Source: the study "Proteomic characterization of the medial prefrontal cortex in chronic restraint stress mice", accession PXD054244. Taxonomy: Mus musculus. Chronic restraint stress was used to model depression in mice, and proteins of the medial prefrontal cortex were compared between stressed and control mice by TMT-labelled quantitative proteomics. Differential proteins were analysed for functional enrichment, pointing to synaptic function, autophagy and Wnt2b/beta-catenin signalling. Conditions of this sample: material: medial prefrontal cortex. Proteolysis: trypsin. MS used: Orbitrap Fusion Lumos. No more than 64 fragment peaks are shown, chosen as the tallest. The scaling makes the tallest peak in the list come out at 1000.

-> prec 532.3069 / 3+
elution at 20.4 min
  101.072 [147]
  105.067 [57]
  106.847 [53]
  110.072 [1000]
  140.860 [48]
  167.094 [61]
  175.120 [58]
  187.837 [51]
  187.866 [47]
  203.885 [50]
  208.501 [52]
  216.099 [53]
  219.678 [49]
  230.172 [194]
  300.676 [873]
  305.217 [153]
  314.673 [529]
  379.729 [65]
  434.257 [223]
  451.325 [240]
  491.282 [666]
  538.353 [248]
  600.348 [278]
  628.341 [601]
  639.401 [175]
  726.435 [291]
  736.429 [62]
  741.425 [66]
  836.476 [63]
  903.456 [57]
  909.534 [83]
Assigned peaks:
y1 +K(tmtpro) 451.325
y2 +S 538.353
y3 +T 639.401
y4 +S 726.435
b1 +(tmtpro)-E 434.257
b2 +G 491.282
b3 +H 628.341
b3++ 314.673
b4 +L 741.425
y5-H2O 836.476
a3 600.348
int. QS 216.099
immonium Q 101.072
immonium H 110.072
intact tag 305.217
Peptide call: (tmtpro)-EGHLQSTSK(tmtpro), probability 0.99
Modified residues: a TMTpro tag on the N-terminus and a TMTpro tag on K9
Molecular formula: C56[13C]14H117N15[15N]4O22
Calculated monoisotopic mass: 1593.8972 Da
Error: +1.1 ppm
Backbone bonds with an ion: 8 of 8
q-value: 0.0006
Protein match: Myosin phosphatase Rho-interacting protein (Mprip, Q5SWZ5)
Position in protein: 1142-1150
Organism: Mus musculus
Stretches of unproven order: none